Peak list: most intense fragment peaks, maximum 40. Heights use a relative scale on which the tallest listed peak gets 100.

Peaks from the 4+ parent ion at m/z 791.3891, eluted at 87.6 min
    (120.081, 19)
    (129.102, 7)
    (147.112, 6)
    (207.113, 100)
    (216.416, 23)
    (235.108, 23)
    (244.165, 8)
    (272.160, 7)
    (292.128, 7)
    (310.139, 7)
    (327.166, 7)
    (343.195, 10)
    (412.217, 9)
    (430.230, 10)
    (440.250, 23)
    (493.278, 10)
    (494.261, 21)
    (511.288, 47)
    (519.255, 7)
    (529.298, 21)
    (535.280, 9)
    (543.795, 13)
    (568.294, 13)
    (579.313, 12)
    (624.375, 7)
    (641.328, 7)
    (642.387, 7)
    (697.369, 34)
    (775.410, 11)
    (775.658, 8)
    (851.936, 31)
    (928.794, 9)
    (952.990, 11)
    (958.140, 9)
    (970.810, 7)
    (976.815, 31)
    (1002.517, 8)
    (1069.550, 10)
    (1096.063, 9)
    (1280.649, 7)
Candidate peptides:
#1 SFGSGTELGHWVTTPPDIPGSRNLHWGEK, 90%
Modified residues: none
Molecular formula: C142H208N40O43
Mass error: -1.5 ppm
Intensity explained: 51%
Cleavages seen: 10 of 28
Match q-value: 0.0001
Protein match: Mitochondrial outer membrane protein SLC25A46 (Slc25a46, Q9CQS4)
Observed mass: 3161.527 Da
Order not fixed by the main ion series: S1-F2, G5-W11, P15-D17, P19-H25, W26-E28
Labelled peaks:
    (120.081, 19) immonium F
    (129.102, 7) y1-H2O
    (147.112, 6) y1
    (207.113, 100) a2
    (216.416, 23) ?
    (235.108, 23) b2
    (244.165, 8) ?
    (272.160, 7) ?
    (292.128, 7) b3
    (310.139, 7) PPD internal
    (327.166, 7) ?
    (343.195, 10) ?
    (412.217, 9) ?
    (430.230, 10) ?
    (440.250, 23) ?
    (493.278, 10) ?
    (494.261, 21) ?
    (511.288, 47) ?
    (519.255, 7) y4
    (529.298, 21) ?
    (535.280, 9) ?
    (543.795, 13) ?
    (568.294, 13) y15+++
    (579.313, 12) ?
    (624.375, 7) ?
    (641.328, 7) ?
    (642.387, 7) ?
    (697.369, 34) y12++
    (775.410, 11) ?
    (775.658, 8) ?
    (851.936, 31) y15++
    (928.794, 9) y25+++
    (952.990, 11) y17++
    (958.140, 9) ?
    (970.810, 7) ?
    (976.815, 31) y27+++
    (1002.517, 8) y18++
    (1069.550, 10) ?
    (1096.063, 9) ?
    (1280.649, 7) y11

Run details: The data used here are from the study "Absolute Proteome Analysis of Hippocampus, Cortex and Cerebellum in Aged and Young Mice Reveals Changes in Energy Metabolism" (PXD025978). Sample source (organism): Mus musculus. The sample: strain: C57BL/10J; extract: SDS lysate, MED FASP LysC and trypsin digest. Proteins were proteolysed with trypsin. Spectra from Q Exactive HF, fragmentation method HCD.